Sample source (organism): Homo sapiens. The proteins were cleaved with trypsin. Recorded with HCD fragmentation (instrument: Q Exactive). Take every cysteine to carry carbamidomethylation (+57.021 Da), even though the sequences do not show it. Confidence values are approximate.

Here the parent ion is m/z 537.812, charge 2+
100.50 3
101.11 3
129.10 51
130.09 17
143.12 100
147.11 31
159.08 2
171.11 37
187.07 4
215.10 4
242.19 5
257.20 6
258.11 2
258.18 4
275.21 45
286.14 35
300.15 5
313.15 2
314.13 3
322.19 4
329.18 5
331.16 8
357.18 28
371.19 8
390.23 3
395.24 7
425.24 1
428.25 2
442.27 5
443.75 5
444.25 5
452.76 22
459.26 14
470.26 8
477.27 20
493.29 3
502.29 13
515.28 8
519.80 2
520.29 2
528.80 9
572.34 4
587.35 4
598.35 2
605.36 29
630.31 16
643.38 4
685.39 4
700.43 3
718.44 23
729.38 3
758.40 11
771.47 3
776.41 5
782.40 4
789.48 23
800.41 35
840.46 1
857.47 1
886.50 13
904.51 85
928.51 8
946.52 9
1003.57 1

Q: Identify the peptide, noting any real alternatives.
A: AVDALKSDKK
ID confidence: 99%
Close rivals: none

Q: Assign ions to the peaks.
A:
101.11 → Imm-K
129.10 → y1-H2O
130.09 → y1-NH3
143.12 → a2
147.11 → y1
159.08 → int DA-CO
171.11 → b2
187.07 → int DA
215.10 → int VD
242.19 → int LK
257.20 → y2-H2O
258.18 → y2-NH3
275.21 → y2
286.14 → b3
300.15 → int DAL
313.15 → int KSD-H2O
329.18 → a4
331.16 → int KSD
357.18 → b4
390.23 → y3
395.24 → y7 2+
428.25 → int DALK
442.27 → a5
443.75 → y8-H2O 2+
444.25 → y8-NH3 2+
452.76 → y8 2+
459.26 → y4-H2O
470.26 → b5
477.27 → y4
493.29 → y9-H2O 2+
502.29 → y9 2+
528.80 → parent-H2O 2+
587.35 → y5-H2O
598.35 → b6
605.36 → y5
685.39 → b7
700.43 → y6-H2O
718.44 → y6
771.47 → y7-H2O
782.40 → b8-H2O
789.48 → y7
800.41 → b8
886.50 → y8-H2O
904.51 → y8
928.51 → b9
1003.57 → y9